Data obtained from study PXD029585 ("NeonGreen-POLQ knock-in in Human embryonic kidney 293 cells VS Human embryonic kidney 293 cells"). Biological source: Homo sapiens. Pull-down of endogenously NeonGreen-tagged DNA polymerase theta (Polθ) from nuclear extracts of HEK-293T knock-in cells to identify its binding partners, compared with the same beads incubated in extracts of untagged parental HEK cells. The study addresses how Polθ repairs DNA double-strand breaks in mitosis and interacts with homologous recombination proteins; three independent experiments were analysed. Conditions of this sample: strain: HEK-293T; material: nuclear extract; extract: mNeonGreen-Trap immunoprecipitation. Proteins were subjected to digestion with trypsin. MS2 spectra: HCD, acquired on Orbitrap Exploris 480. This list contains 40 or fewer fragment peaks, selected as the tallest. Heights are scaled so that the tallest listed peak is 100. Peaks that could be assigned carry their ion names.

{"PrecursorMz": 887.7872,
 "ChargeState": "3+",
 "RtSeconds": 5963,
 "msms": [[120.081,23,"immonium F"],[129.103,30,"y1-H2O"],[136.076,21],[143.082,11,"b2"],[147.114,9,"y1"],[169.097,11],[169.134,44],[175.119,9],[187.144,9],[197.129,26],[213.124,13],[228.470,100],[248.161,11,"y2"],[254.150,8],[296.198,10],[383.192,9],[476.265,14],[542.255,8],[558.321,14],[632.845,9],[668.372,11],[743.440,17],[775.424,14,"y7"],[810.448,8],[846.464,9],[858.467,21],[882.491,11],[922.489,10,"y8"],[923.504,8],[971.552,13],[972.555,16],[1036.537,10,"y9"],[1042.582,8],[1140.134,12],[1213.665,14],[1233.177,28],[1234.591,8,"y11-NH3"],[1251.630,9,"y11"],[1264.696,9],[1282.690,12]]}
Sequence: AAAPVVMDVLQTDVSQNFGLELDTK
Probability: 90%
Molecular formula: C116H189N29O40S
Calculated mass: 2660.3367 Da
Explained intensity: 21%
Cleavages seen: 7 of 24